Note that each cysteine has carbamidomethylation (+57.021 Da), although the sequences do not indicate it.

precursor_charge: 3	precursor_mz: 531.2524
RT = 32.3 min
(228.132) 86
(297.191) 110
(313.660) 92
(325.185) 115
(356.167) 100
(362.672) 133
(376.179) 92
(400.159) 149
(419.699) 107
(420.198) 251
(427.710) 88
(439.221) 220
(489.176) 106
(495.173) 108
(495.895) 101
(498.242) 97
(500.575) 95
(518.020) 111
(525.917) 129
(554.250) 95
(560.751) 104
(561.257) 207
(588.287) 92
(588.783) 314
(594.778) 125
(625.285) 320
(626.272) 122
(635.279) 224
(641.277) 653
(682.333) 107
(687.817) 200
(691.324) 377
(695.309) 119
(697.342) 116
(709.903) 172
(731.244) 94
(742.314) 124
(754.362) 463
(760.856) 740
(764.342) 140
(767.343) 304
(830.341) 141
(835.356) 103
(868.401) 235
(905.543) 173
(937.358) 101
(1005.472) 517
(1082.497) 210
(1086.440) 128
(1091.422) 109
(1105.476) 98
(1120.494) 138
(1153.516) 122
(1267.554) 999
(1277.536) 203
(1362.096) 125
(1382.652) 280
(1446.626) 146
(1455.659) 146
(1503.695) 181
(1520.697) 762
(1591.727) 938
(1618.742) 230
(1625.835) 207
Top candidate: AGT[Dehydrated]LFDHNLSDYEK
Posterior probability: 0.85
Alternative assignments: none
Modifications: dehydration on T3
Precursor mass error: +2.5 ppm
Explained intensity: 47%
Bonds covered: 9 of 13
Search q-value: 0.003
Protein: ATP-binding protein (Fjoh_3012, A5FFI7)
Neutral mass: 1590.735 Da
Stretches of unproven order: G2-L4, Y12-K14
Fragment ions:
(228.132) 86 <int NL>
(297.191) 110 <a4>
(313.660) 92 <unknown>
(325.185) 115 <b4>
(356.167) 100 <unknown>
(362.672) 133 <b7++>
(376.179) 92 <unknown>
(400.159) 149 <int FDH>
(419.699) 107 <b8++>
(420.198) 251 <unknown>
(427.710) 88 <unknown>
(439.221) 220 <y3>
(489.176) 106 <unknown>
(495.173) 108 <int SDYE>
(495.895) 101 <unknown>
(498.242) 97 <unknown>
(500.575) 95 <unknown>
(518.020) 111 <unknown>
(525.917) 129 <unknown>
(554.250) 95 <y4>
(560.751) 104 <y9++>
(561.257) 207 <unknown>
(588.287) 92 <unknown>
(588.783) 314 <unknown>
(594.778) 125 <unknown>
(625.285) 320 <y10-H2O++>
(626.272) 122 <unknown>
(635.279) 224 <unknown>
(641.277) 653 <y5>
(682.333) 107 <unknown>
(687.817) 200 <unknown>
(691.324) 377 <unknown>
(695.309) 119 <unknown>
(697.342) 116 <unknown>
(709.903) 172 <unknown>
(731.244) 94 <unknown>
(742.314) 124 <unknown>
(754.362) 463 <y6>
(760.856) 740 <y13++>
(764.342) 140 <unknown>
(767.343) 304 <unknown>
(830.341) 141 <unknown>
(835.356) 103 <unknown>
(868.401) 235 <y7>
(905.543) 173 <unknown>
(937.358) 101 <unknown>
(1005.472) 517 <y8>
(1082.497) 210 <unknown>
(1086.440) 128 <unknown>
(1091.422) 109 <unknown>
(1105.476) 98 <unknown>
(1120.494) 138 <y9>
(1153.516) 122 <b11>
(1267.554) 999 <y10>
(1277.536) 203 <unknown>
(1362.096) 125 <unknown>
(1382.652) 280 <unknown>
(1446.626) 146 <y12-NH3>
(1455.659) 146 <unknown>
(1503.695) 181 <y13-NH3>
(1520.697) 762 <y13>
(1591.727) 938 <unknown>
(1618.742) 230 <unknown>
(1625.835) 207 <unknown>

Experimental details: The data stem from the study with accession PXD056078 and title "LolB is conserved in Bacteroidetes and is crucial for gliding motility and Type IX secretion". Organism(s): Flavobacterium johnsoniae. Peptides were generated by digestion with trypsin. Source instrument: timsTOF Pro.